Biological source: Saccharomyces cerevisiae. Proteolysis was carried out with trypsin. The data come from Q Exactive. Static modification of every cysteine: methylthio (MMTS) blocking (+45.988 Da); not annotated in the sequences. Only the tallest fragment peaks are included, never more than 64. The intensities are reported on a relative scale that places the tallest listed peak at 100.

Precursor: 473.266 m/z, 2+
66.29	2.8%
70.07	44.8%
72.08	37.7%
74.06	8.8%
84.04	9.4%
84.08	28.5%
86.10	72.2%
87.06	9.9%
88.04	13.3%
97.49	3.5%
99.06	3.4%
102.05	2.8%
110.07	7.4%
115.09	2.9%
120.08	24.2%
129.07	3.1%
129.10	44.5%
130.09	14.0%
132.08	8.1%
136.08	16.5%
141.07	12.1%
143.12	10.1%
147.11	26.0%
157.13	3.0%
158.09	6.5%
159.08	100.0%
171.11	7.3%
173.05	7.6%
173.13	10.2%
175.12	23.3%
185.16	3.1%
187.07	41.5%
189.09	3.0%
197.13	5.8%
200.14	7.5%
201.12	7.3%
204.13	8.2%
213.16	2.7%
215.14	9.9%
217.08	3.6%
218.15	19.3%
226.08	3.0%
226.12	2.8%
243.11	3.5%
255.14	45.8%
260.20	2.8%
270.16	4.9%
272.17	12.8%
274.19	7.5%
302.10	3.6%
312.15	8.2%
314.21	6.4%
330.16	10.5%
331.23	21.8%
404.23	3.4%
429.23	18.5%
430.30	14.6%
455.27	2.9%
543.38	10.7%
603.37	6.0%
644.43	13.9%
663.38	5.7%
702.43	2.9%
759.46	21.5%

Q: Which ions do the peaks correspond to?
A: 72.08 immonium V, 74.06 immonium T, 84.08 immonium K-NH3, 86.10 immonium L/I, 88.04 a1, 129.10 y1-H2O, 130.09 y1-NH3, 147.11 y1, 159.08 a2, 185.16 internal-LV-CO, 187.07 b2, 189.09 internal-DT-CO, 197.13 internal-TL-H2O, 200.14 y2-H2O, 201.12 y2-NH3, 213.16 internal-LV, 215.14 internal-TL, 217.08 internal-DT, 218.15 y2, 302.10 b3, 312.15 internal-DTL-H2O, 314.21 y3-NH3, 330.16 internal-DTL, 331.23 y3, 429.23 internal-DTLV, 430.30 y4, 543.38 y5, 644.43 y6, 759.46 y7

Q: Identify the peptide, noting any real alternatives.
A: DADTLVIAK
Match probability: 99%

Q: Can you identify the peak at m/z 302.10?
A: m/z 302.10 is identified as b3, representing the first 3 residues (DAD), charge 1+.

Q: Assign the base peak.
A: That peak, m/z 159.08, is a2: the first 2 residues (DA), charge 1+, minus CO.

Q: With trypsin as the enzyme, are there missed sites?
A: Missed cleavages: none.

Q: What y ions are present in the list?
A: y1, y2, y3, y4, y5, y6 and y7.